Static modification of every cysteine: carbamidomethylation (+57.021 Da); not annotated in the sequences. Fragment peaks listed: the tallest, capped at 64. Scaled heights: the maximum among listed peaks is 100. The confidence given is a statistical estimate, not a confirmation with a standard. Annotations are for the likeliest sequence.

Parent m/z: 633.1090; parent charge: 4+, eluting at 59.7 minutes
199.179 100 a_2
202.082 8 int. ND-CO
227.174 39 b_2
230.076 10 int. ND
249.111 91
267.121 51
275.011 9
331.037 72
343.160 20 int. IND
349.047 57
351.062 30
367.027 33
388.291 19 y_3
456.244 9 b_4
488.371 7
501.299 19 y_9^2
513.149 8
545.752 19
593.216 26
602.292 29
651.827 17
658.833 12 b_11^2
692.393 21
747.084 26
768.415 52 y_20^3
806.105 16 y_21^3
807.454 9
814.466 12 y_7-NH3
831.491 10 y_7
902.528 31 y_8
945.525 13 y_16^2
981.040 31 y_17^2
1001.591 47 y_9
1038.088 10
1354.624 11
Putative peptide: IINDLAERFPM[Oxidation]IVVAQTVDKLK
Match confidence: 90%
PTMs: oxidation on M11
Elemental formula: C114H193N29O33S
Error: +1.3 ppm
Matched intensity: 46%
Bond coverage: 10 of 21
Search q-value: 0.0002
Protein match: DNA-directed RNA polymerase subunit beta' (rpoC, A0QS66)
Taxon: Mycolicibacterium smegmatis

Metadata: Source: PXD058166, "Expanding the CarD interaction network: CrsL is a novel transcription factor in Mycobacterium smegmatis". Taxon: Mycolicibacterium smegmatis. Conditions of this sample: material: cells; genotype: CarD-FLAG; treatment: anhydrotetracycline induction; dose: 1 ng/mL anhydrotetracycline; time: exponential phase (6 h); medium: Middlebrook 7H9 with 0.2% glycerol and 0.05% Tween 80; extract: anti-FLAG immunoprecipitation eluate. Digest: trypsin. For these measurements the instrument was Orbitrap Fusion Lumos and fragmentation was done by HCD.